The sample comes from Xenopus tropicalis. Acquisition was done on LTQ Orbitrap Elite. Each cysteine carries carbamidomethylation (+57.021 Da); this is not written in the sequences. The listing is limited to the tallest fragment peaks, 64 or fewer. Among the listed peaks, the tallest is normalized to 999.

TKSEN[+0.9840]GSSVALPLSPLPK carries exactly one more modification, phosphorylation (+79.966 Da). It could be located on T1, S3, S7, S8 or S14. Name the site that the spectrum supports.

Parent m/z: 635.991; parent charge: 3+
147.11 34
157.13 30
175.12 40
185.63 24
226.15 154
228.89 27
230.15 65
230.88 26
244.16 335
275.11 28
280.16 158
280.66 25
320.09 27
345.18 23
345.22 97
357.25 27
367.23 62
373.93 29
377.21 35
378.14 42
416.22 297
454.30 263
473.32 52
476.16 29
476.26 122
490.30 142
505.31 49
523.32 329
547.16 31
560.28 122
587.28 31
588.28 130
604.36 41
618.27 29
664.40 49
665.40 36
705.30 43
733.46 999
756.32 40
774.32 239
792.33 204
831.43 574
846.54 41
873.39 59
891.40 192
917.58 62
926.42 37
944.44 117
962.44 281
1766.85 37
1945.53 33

Putting the modification on S14 matches y7^2 at 416.22, b8 at 792.33 and b10 at 962.44; putting it on S8 does not. With the modification on S14 there is a fit to y7^2 at 416.22, b8 at 792.33 and b10 at 962.44; with it on S7 there is not. ion(s): y7^2 at 416.22, b8 at 792.33 and b10 at 962.44 | fits: S14 | does not fit: S3. The location is S14: TKSEN[+0.9840]GSSVALPLS[+79.9663]PLPK.

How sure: very strong
Interpreted peaks: 147.11 = y1, 244.16 = y2, 357.25 = y3, 454.30 = y4, 831.43 = y7, 416.22 = y7^2, 230.15 = b2, 618.27 = b6, 705.30 = b7, 792.33 = b8, 891.40 = b9, 962.44 = b10, 226.15 = y2-H2O, 523.32 = y5-H3PO4, 733.46 = y7-H3PO4, 367.23 = y7-H3PO4^2, 846.54 = y8-H3PO4, 917.58 = y9-H3PO4, 774.32 = b8-H2O, 873.39 = b9-H2O, 944.44 = b10-H2O, 345.18 = internal KSE, 378.14 = internal PLS[+79.9663], 588.28 = internal PLS[+79.9663]PL